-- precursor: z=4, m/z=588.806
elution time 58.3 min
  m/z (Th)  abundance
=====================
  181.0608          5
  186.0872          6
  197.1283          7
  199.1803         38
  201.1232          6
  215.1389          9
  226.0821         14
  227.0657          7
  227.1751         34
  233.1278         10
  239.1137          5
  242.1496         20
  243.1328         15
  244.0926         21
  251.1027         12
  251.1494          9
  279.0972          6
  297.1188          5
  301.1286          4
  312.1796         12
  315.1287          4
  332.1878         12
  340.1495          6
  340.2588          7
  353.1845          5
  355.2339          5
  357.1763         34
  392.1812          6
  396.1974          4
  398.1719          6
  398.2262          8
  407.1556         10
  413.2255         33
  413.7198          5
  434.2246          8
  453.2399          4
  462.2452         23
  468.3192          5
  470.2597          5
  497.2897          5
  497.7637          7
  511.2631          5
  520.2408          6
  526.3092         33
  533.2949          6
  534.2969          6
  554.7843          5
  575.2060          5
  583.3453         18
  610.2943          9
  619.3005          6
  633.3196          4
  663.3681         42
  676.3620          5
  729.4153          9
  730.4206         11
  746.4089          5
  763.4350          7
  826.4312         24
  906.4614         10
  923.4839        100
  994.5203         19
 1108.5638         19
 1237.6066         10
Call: LLLQDYQGALENAPYHLTHR 99%
Intensity explained: 80%
Bond coverage: 14 of 19
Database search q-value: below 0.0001
Protein match: EF-hand domain-containing protein (LMXM_34_4060, E9B6T5)
Location: 209-228
Protein's organism: Leishmania mexicana
Peak annotations:
- 186.09: int QG
- 197.13: int LT-H2O
- 199.18: a2+
- 215.14: int LT
- 227.18: b2+
- 239.11: int TH
- 242.15: int LQ
- 243.13: int LE
- 244.09: int QD
- 251.10: int DY-CO
- 279.10: int DY
- 297.12: int ENA-H2O
- 301.13: int YH
- 312.18: y2+
- 315.13: int ENA
- 332.19: y5++
- 340.26: b3+
- 355.23: int LLQ
- 357.18: int LQD
- 396.20: y3-NH3+
- 407.16: int QDY
- 413.23: y3+
- 413.72: y6++
- 453.24: y7-H2O++
- 462.25: y7++
- 468.32: b4+
- 470.26: int LLQD
- 497.76: y8++
- 511.26: int PYHL
- 520.24: int LQDY
- 526.31: y4+
- 554.78: y9++
- 583.35: b5+
- 619.30: y10++
- 663.37: y5+
- 746.41: b6+
- 826.43: y6+
- 906.46: y7-NH3+
- 923.48: y7+
- 994.52: y8+
- 1108.56: y9+
- 1237.61: y10+
Likely co-fragmented peptide: IHFVLTSYAPVVSAEK (3+), giving b2+ 251.15, y4+ 434.22, b4+ 497.29, y5+ 533.29, y7+ 729.42

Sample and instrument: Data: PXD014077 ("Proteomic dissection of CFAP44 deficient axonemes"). This one is from Leishmania mexicana MHOM/GT/2001/U1103. Protease for the digest: trypsin. Run on Q Exactive, fragmented with HCD.